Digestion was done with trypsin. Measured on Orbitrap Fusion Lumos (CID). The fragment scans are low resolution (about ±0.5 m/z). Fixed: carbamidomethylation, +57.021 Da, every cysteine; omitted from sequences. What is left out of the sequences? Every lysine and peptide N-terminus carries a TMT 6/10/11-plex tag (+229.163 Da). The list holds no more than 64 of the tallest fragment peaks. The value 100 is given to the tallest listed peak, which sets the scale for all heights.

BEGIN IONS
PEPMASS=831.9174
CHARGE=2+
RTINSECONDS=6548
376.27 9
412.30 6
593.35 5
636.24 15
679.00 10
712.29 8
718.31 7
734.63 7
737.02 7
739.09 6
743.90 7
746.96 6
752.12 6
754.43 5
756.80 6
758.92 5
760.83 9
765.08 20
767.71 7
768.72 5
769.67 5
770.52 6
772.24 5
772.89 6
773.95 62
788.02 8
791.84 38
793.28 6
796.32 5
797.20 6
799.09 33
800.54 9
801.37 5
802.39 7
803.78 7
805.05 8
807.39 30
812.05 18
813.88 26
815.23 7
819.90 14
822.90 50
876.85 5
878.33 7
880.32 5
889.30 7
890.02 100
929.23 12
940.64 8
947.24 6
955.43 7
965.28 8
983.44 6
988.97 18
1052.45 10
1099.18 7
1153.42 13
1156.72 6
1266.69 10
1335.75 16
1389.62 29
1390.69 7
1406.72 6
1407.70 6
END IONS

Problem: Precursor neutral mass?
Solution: A neutral mass of 1661.820 Da follows from (m/z − 1.00728) × 2.

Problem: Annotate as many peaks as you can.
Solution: y5 (636.24); y6 +E (765.08); y7 +L (878.33); y8 +S (965.28); y9 +S (1052.45); y10 +T (1153.42); y11 +L (1266.69); y8-H2O (947.24); b2-H3PO4 (412.30); b3-H2O (593.35); b6-H3PO4 (800.54); b6-H2O (880.32); b7-H3PO4 (929.23); p-H2O^2 (822.90); b6-H3PO4 isotope (801.37)

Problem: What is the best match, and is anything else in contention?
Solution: S[Phospho]LTSSLENIFSR
Estimated confidence: confident, 98%
Lower-ranked matches: nothing close

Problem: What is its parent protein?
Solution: TBC1 domain family member 4 (TBC1D4, O60343), residues 566 to 577.

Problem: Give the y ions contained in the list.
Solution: y5, y6, y7, y8, y9, y10 and y11.

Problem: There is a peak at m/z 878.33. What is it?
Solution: The annotation at m/z 878.33 is y7, which stands for the last 7 residues (LENIFSR), charge 1+.